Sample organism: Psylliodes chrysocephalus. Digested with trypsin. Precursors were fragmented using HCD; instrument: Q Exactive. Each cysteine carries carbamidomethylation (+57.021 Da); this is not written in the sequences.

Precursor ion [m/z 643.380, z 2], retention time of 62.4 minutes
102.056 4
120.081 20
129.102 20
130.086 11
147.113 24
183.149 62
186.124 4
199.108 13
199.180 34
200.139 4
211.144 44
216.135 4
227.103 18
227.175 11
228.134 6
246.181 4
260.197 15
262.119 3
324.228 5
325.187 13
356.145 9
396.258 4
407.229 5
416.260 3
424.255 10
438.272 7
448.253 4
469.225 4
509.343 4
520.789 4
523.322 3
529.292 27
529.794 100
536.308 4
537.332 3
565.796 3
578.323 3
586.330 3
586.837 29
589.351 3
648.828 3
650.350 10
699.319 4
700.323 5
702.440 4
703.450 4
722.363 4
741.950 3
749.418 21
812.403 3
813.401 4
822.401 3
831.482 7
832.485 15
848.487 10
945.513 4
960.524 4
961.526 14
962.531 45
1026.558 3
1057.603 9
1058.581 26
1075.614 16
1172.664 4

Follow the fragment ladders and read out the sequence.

The 2+ precursor at m/z 643.380 corresponds to a neutral mass of 1284.745 Da.

The y series is read from the C-terminus and starts from water plus a proton (19.018):
y1 147.113: +128.095 = K
y2 260.197: +113.084 = L/I
y4 536.308: +276.111 = a gap (could be E + F, in either order)
y5 650.350: +114.042 = N
y6 749.418: +99.068 = V
y7 848.487: +99.069 = V
y8 962.531: +114.044 = N
y9 1075.614: +113.083 = L/I
y10 1172.664: +97.050 = P
Beyond the last y ion, up to the whole peptide (MH+): 113.09 = L/I

Take a proton (1.007) as the start and read the b series from the N-terminus:
b2 211.144: +210.137 = a gap (could be L/I + P, in either order)
b3 324.228: +113.084 = L/I
b4 438.272: +114.044 = N
b? 1026.558: +588.286 = a stretch that the mass alone does not identify
From the end of the b ladder to the whole peptide (MH+, less water): 241.18 = a gap (could be K + L/I, in either order)

Reading, N- to C-terminus: LPLNVVN<gap 276.111>LK (unresolved stretches are given as masses). Read L as L or I.

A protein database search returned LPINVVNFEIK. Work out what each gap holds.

The gap of 276.111 is FE, calculated 276.111.
Its calculated mass is 1284.744 Da, and the precursor gives 1284.745.

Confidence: 0.99
Assignments: 102.056 [imm E], 120.081 [imm F], 129.102 [y1-H2O], 130.086 [y1-NH3], 147.113 [y1], 183.149 [a2], 200.139 [internal IN-CO], 211.144 [b2], 228.134 [internal IN], 260.197 [y2], 262.119 [internal NF], 324.228 [b3], 325.187 [internal PIN], 424.255 [internal PINV], 438.272 [b4], 523.322 [internal PINVV], 529.794 [y9-NH3++], 536.308 [y4], 578.323 [y10-NH3++], 586.837 [y10++], 650.350 [y5], 749.418 [y6], 848.487 [y7], 962.531 [y8], 1026.558 [b9], 1057.603 [y9-H2O], 1058.581 [y9-NH3], 1075.614 [y9], 1172.664 [y10]